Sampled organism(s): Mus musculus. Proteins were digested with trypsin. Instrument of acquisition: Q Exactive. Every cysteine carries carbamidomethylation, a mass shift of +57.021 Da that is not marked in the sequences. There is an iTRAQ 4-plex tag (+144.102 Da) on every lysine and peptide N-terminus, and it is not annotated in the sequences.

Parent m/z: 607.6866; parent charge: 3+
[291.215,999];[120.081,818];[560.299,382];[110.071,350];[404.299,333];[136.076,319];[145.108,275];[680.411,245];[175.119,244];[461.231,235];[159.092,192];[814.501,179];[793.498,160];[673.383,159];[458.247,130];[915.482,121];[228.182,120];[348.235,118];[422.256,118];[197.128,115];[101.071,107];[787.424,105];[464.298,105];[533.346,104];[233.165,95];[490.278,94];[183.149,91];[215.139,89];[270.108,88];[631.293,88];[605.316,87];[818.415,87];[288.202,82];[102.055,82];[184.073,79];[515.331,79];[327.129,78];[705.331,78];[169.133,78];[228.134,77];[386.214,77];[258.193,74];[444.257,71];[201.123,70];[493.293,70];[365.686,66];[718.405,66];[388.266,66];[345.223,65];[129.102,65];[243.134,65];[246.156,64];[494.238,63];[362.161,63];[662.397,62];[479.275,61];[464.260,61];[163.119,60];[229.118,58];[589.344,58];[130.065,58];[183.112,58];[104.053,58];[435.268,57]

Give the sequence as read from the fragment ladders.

Precursor at m/z 607.6866 and 3+, hence neutral mass 1820.038 Da.

For the y series, read from the C-terminus and start from water plus a proton (19.018):
y1 291.215: +272.197 = K(+144.10)
y2 404.299: +113.084 = L/I
y3 533.346: +129.047 = E
y4 680.411: +147.065 = F
y5 793.498: +113.087 = L/I
Delta (MH+ - last y): 1027.55 = unidentified residues

Beginning at a proton (1.007), read the b ions from the N-terminus:
b2 362.161: +361.154 = a gap consistent with C(+57.02) + G, after taking off the terminal +144.10
b3 461.231: +99.070 = V
b4 560.299: +99.068 = V
b5 673.383: +113.084 = L/I
b6 787.424: +114.041 = N
b7 915.482: +128.058 = Q

b 915.482 plus y 793.498 differs from the neutral mass plus two protons by 113.07 = L/I

Result: <361.154>VVLNQLLFELK, incomplete where a mass is shown. L is written for L/I.

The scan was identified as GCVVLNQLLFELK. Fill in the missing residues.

Gap 361.154 -> [+144.1021]-GC[+57.0215] (361.154)
The whole peptide comes to 1820.047 Da, against 1820.038 measured.

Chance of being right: 99%
Explained peaks: 291.215 = y1, 120.081 = imm. F, 560.299 = b4, 404.299 = y2, 145.108 = whole tag, 680.411 = y4, 461.231 = b3, 793.498 = y5, 673.383 = b5, 915.482 = b7, 101.071 = imm. Q, 787.424 = b6, 533.346 = y3, 215.139 = internal-EL-CO, 102.055 = imm. E, 515.331 = y3-H2O, 228.134 = internal-LN, 243.134 = internal-EL, 362.161 = b2, 662.397 = y4-H2O